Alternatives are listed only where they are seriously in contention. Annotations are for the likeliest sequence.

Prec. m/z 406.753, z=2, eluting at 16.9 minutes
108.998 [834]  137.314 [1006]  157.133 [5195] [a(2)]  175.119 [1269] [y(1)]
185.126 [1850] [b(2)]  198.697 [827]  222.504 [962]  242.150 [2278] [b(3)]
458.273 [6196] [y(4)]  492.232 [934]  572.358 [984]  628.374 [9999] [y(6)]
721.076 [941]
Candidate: AIGLPVSR
ID confidence: secure
Other contenders: n/a
PTMs: none; Formula: C36H65N11O10; Monoisotopic mass: 811.4916 Da; Share of listed intensity explained: 80%; Backbone bonds with an ion: 4 of 7; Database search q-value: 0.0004; Protein match: Threonine synthase (CPZ25_007915, A0A4V1GLX0); Protein positions: 281-288; Precursor neutral mass: 811.491 Da; Residues whose order the peaks leave open: A1-I2, P5-S7

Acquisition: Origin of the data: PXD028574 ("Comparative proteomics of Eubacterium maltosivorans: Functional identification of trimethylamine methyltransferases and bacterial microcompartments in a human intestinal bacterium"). The sample originates from Eubacterium maltosivorans. Sample conditions: material: cells; medium: basal medium with 2.5 g/L peptone and 2.5 g/L yeast extract; treatment: betaine; dose: 20 mM; time: late exponential phase. Peptides were produced with trypsin as the protease. The mass spectrometer used was Orbitrap Exploris 480, with HCD as the fragmentation method.